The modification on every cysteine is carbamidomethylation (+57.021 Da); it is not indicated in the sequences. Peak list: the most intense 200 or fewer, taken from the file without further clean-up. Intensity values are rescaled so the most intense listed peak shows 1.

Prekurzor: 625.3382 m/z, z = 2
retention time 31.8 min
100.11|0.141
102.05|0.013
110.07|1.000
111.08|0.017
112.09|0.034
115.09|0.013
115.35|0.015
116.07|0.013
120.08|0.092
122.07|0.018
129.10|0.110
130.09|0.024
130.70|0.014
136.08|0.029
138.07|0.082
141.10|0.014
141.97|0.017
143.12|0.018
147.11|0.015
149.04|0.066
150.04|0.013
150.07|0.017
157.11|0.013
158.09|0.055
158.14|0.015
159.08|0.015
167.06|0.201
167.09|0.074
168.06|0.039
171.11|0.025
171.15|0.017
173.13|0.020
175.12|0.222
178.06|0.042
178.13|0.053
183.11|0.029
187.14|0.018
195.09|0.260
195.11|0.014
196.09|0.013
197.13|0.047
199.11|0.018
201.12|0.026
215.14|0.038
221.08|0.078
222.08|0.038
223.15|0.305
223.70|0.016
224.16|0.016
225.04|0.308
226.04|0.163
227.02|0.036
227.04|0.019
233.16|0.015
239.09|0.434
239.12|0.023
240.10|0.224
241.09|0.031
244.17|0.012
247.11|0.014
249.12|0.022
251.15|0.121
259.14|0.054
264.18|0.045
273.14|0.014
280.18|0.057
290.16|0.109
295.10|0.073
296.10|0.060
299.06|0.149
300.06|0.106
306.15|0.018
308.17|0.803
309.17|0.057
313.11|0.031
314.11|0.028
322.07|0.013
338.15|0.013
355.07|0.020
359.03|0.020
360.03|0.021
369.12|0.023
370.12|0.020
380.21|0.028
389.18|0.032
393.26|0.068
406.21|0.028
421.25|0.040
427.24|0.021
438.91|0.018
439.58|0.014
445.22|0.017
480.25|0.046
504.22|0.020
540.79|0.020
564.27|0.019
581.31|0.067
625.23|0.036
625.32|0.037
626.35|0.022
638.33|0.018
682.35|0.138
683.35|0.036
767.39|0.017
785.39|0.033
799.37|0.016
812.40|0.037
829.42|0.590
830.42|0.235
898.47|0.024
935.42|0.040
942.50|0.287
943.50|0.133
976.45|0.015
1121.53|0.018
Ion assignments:
175.12 y1 +R
480.25 y4 +GFT
581.31 y5 +T
682.35 y6 +T
829.42 y7 +F
942.50 y8 +I
171.11 b2 +LG
308.17 b3 +H
421.25 b4 +I
157.11 y1-H2O
158.09 y1-NH3
259.14 y2-NH3
406.21 y3-NH3
564.27 y5-NH3
812.40 y7-NH3
290.16 b3-H2O
143.12 a2
280.18 a3
393.26 a4
159.08 internal TG
167.09 internal GH-CO
195.09 internal GH
223.15 internal HI-CO
249.12 internal FT
251.15 internal HI
306.15 internal TGF
110.07 Imm-H
112.09 Imm-R-NH3
120.08 Imm-F
111.08 Imm-H M+1
196.09 internal GH M+1
224.16 internal HI-CO M+1
309.17 b3 M+1
683.35 y6 M+1
830.42 y7 M+1
943.50 y8 M+1
Leading candidate: LGHIFTTGFTR (prob. 99%)
Modified residues: none
Precursor error: +0.3 ppm
Intensity explained: 58%
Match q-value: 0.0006
Precursor neutral mass: 1248.662 Da
Stretches of unproven order: L1-G2, G8-T10

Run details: The sample material stems from Mus musculus. Lysates immunoprecipitated with anti-NLRC5 or rabbit IgG on protein A/G magnetic beads, SDS-PAGE, digestion; nanoLC C18 60 min gradient on Easy nLC 1200, data-dependent acquisition on Q Exactive HF. Digestion enzyme: trypsin. Mass spectrometer: Q Exactive HF. Fragmentation method: HCD.